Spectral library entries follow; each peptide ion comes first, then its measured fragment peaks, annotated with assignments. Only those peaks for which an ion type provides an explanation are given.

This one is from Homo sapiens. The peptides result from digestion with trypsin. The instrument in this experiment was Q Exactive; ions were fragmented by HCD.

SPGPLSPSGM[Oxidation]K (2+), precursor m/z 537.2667
129.102;100 y1-H2O+
130.086;42 y1-NH3+
147.113;44 y1+
157.097;100 a2+
185.092;78 b2+
224.101;24 b3-H2O+
242.113;35 b3+
355.198;14 int GPLS
384.715;26 y8-CH4SO++
416.716;36 y8++
445.223;17 y9++
461.750;26 y10-CH4SO++
471.256;46 y5-CH4SO+
493.753;35 y10++
505.266;14 prec-CH4SO++
528.268;18 prec-H2O++
535.252;79 y5+
558.286;49 y6-CH4SO+
604.283;16 y6-H2O+
618.323;27 b7-H2O+
622.286;75 y6+
671.367;16 y7-CH4SO+
735.366;17 y7+
768.422;31 y8-CH4SO+
825.444;68 y9-CH4SO+
832.418;26 y8+
889.446;64 y9+
Reliability: confident, 98%

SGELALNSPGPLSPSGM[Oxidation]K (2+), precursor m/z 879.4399
102.055;18 immonium E
129.102;41 y1-H2O+
130.086;11 y1-NH3+
145.060;19 b2+
147.113;20 y1+
246.107;8 a3+
274.103;65 b3+
297.156;9 int LNS-H2O
300.154;13 int GEL
315.165;12 int LNS
351.168;9 y3+
359.193;12 a4+
369.177;12 b4-H2O+
371.192;8 int GELA
387.188;30 b4+
412.218;9 int LNSP
430.233;16 a5+
438.203;7 y4+
440.212;23 b5-H2O+
452.248;7 int PGPLS
458.224;52 b5+
471.255;35 y5-CH4SO+
535.254;72 y5+
558.287;22 y6-CH4SO+
571.312;16 b6+
622.285;33 y6+
755.355;10 b8-NH3+
768.421;10 y8-CH4SO+
772.382;13 b8+
832.429;19 y8+
889.434;13 y9+
922.500;62 y10-CH4SO+
986.495;100 y10+
1009.530;26 y11-CH4SO+
1073.529;30 y11+
1187.579;32 y12+
1300.661;18 y13+
1371.682;8 y14+
Reliability: confident, 99%

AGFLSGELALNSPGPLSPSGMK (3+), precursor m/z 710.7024
101.071;16 a2+
102.055;9 immonium E
120.081;100 immonium F
129.066;6 b2+
129.102;26 y1-H2O+
130.086;10 y1-NH3+
147.113;21 y1+
242.113;6 int SPG
272.123;6 int SPS
274.103;7 int SGE
276.134;27 b3+
300.155;6 int GEL
315.166;6 int LNS
335.173;6 y3+
361.223;8 a4+
389.217;6 b4+
408.718;18 y8++
485.754;27 y10++
519.259;38 y5+
606.290;28 y6+
719.373;8 y7+
816.429;23 y8+
846.431;9 b9+
873.448;26 y9+
970.503;44 y10+
1057.522;10 y11+
Reliability: confident, 99%

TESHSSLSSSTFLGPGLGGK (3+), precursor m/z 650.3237
102.055;9 immonium E
110.072;16 immonium H
120.081;100 immonium F
127.087;4 int GP-CO
129.102;23 y1-H2O+
130.086;9 y1-NH3+
143.118;5 int LG-CO
147.113;13 y1+
155.081;7 int GP
171.113;4 int LG
173.129;5 int SL-CO
201.123;5 int SL
203.102;6 a2+
204.134;6 y2+
212.103;12 int GPG
225.100;5 int SH
231.097;6 b2+
261.156;29 y3+
264.661;6 y6++
315.129;4 b6++
318.180;4 int FLG
325.187;7 int LGPG
374.239;7 y4+
382.208;5 int PGLGG
415.188;4 b8++
431.263;6 y5+
528.314;40 y6+
542.218;6 b5+
585.336;93 y7+
629.249;6 b6+
698.419;39 y8+
724.325;8 b7-H2O+
742.336;14 b7+
811.361;9 b8-H2O+
829.366;9 b8+
845.489;15 y9+
898.390;8 b9-H2O+
916.398;5 b9+
946.525;4 y10+
985.417;9 b10-H2O+
1086.472;14 b11-H2O+
1104.472;5 b11+
1233.534;4 b12-H2O+
Reliability: confident, 99%